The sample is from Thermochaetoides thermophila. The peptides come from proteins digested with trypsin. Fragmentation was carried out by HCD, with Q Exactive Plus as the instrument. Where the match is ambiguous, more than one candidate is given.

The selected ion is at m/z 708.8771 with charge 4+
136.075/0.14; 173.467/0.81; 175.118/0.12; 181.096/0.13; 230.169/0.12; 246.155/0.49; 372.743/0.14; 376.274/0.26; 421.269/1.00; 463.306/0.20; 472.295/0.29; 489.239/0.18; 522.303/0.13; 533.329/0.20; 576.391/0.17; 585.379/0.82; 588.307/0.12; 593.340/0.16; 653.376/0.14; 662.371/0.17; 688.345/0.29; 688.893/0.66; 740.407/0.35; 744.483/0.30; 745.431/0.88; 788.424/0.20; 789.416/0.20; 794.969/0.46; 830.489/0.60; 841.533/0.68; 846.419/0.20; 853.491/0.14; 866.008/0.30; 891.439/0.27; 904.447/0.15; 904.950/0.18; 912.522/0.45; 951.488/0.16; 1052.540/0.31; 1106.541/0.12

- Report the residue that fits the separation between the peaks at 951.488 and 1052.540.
  That is a gap of 101.052, so it matches threonine (T) (residue mass 101.048).

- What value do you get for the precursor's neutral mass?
  2831.479 Da; that is (m/z − 1.00728) times 4.

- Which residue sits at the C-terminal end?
  That is arginine (R).

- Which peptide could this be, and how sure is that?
  [TMT6plex]-ELLPTEITELFQHTYSLVQN[Deamidated]AR - very likely

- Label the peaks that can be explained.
  136.075 (imm(Y)); 175.118 (y1); 181.096 (y3++); 230.169 (whole tag); 246.155 (y2); 472.295 (b2); 489.239 (y4); 585.379 (b3); 588.307 (y5); 788.424 (y7); 904.447 (y15++); 904.950 (y15++ isotope); 912.522 (b6); 951.488 (y8); 1052.540 (y9)

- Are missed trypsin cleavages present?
  No missed sites.

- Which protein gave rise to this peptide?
  2-isopropylmalate synthase (CTHT_0012270, G0S142, Chaetomium thermophilum), residues 431 to 452.

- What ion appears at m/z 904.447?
  Identity of m/z 904.447: y15++ - the last 15 residues (TELFQHTYSLVQNAR), charge 2+.

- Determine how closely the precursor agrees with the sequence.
  A theoretical m/z of 708.8800 puts the error at -4.1 ppm.